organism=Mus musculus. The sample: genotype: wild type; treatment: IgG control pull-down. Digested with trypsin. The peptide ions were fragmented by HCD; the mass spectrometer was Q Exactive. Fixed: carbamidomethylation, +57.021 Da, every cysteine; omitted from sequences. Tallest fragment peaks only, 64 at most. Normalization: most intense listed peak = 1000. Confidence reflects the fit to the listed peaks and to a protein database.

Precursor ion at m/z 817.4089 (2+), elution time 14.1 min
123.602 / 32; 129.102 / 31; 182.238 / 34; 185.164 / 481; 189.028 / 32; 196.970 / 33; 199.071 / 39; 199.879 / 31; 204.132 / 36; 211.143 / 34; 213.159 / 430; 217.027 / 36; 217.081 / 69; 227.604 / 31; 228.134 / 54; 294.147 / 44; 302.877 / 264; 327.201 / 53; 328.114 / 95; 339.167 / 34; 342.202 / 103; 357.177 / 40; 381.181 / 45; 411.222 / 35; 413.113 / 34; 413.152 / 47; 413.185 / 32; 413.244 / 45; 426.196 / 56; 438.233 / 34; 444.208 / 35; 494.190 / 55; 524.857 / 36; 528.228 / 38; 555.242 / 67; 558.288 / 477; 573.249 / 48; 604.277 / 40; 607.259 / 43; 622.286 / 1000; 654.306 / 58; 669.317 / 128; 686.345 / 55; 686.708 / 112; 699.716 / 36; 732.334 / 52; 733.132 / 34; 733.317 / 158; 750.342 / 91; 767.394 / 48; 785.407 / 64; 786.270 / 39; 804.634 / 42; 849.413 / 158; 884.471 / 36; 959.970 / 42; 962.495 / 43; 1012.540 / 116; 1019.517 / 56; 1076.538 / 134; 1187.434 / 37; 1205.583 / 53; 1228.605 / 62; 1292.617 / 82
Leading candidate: LVESEGGLVQPGSSM(ox)K (very strong, 99%)
Modifications: oxidation on M15; Formula: C68H116N18O26S; Theoretical neutral mass: 1632.8029 Da; Precursor error: +0.2 ppm; Matched intensity: 70%; Bonds covered: 11 of 15; From protein: Immunoglobulin heavy variable 5-16 (Ighv5-16, A0A0B4J1P4); Protein positions: 23-38; Protein's organism: Mus musculus; Residues whose order the peaks leave open: L1-V2, P11-S13, M15-K16
Peak labels:
123.602 / 32 [?]; 129.102 / 31 [y1-H2O]; 182.238 / 34 [?]; 185.164 / 481 [a2]; 189.028 / 32 [?]; 196.970 / 33 [?]; 199.071 / 39 [ES-H2O internal]; 199.879 / 31 [?]; 204.132 / 36 [?]; 211.143 / 34 [?]; 213.159 / 430 [b2]; 217.027 / 36 [?]; 217.081 / 69 [ES internal]; 227.604 / 31 [?]; 228.134 / 54 [VQ internal]; 294.147 / 44 [y2]; 302.877 / 264 [?]; 327.201 / 53 [GGLV internal]; 328.114 / 95 [?]; 339.167 / 34 [?]; 342.202 / 103 [b3]; 357.177 / 40 [EGGL internal]; 381.181 / 45 [y3]; 411.222 / 35 [b4-H2O]; 413.113 / 34 [?]; 413.152 / 47 [?]; 413.185 / 32 [?]; 413.244 / 45 [?]; 426.196 / 56 [?]; 438.233 / 34 [?]; 444.208 / 35 [?]; 494.190 / 55 [?]; 524.857 / 36 [?]; 528.228 / 38 [?]; 555.242 / 67 [?]; 558.288 / 477 [y6-CH4SO]; 573.249 / 48 [?]; 604.277 / 40 [y6-H2O]; 607.259 / 43 [?]; 622.286 / 1000 [y6]; 654.306 / 58 [b7-H2O]; 669.317 / 128 [?]; 686.345 / 55 [y7-CH4SO]; 686.708 / 112 [?]; 699.716 / 36 [?]; 732.334 / 52 [y7-H2O]; 733.132 / 34 [?]; 733.317 / 158 [y7-NH3]; 750.342 / 91 [y7]; 767.394 / 48 [b8-H2O]; 785.407 / 64 [b8]; 786.270 / 39 [?]; 804.634 / 42 [?]; 849.413 / 158 [y8]; 884.471 / 36 [b9]; 959.970 / 42 [?]; 962.495 / 43 [y9]; 1012.540 / 116 [y11-CH4SO]; 1019.517 / 56 [y10]; 1076.538 / 134 [y11]; 1187.434 / 37 [?]; 1205.583 / 53 [y12]; 1228.605 / 62 [?]; 1292.617 / 82 [y13]